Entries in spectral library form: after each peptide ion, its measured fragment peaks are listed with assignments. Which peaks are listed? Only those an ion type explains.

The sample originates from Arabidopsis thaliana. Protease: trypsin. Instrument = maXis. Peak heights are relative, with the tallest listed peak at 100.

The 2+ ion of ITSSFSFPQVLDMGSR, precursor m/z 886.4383
• 450.2091 — 6 <y4>
• 565.2324 — 5 <y5>
• 605.2880 — 7 <b6-H2O>
• 623.3057 — 4 <b6>
• 678.3217 — 5 <y6>
• 752.3588 — 12 <b7-H2O>
• 777.3770 — 4 <y7>
• 867.4402 — 5 <b8>
• 877.4286 — 10 <parent-H2O²⁺>
• 905.4437 — 5 <y8>
• 1002.5009 — 100 <y9>
• 1149.5746 — 8 <y10>
• 1236.6061 — 32 <y11>
• 1383.6740 — 7 <y12>
• 1470.7058 — 5 <y13>
Confidence: 99%

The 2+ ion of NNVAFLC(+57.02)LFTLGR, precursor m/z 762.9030
• 229.0947 — 24 <b2>
• 232.1401 — 11 <y2>
• 300.1656 — 13 <a3>
• 311.1326 — 19 <b3-NH3>
• 328.1612 — 49 <b3>
• 382.1674 — 12 <b4-NH3>
• 399.1996 — 24 <b4>
• 446.2699 — 11 <y4>
• 529.2366 — 11 <b5-NH3>
• 593.3389 — 33 <y5>
• 642.3158 — 9 <b6-NH3>
• 706.4301 — 8 <y6>
• 848.4341 — 12 <y7-H2O>
• 866.4539 — 55 <y7>
• 979.5375 — 71 <y8>
• 1126.6030 — 78 <y9>
• 1197.6428 — 100 <y10>
• 1296.7048 — 25 <y11>
Confidence: 99%

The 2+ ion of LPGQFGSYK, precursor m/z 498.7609
• 310.1778 — 38 <y2>
• 356.1736 — 30 <y6-H2O²⁺>
• 397.2109 — 48 <y3>
• 454.2261 — 48 <y4>
• 600.3044 — 21 <b6>
• 712.3295 — 31 <y6-NH3>
• 786.3774 — 100 <y7>
• 883.4336 — 23 <y8>
Confidence: 99%

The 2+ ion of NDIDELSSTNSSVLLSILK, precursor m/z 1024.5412
• 315.1631 — 21 <a3>
• 343.1606 — 48 <b3>
• 373.2802 — 23 <y3>
• 458.1878 — 53 <b4>
• 460.3132 — 90 <y4>
• 573.3945 — 70 <y5>
• 587.2295 — 95 <b5>
• 672.3149 — 26 <a6>
• 686.4824 — 60 <y6>
• 700.3160 — 77 <b6>
• 769.3348 — 23 <b7-H2O>
• 787.3494 — 61 <b7>
• 857.3550 — 21 <b8-NH3>
• 957.4222 — 26 <b9-H2O>
• 959.6234 — 37 <y9>
• 1016.0378 — 38 <parent-NH3²⁺>
• 1174.7053 — 26 <y11>
• 1261.7246 — 47 <y12>
• 1348.7621 — 100 <y13>
• 1461.8252 — 27 <y14>
• 1705.9175 — 16 <y16>
Confidence: 99%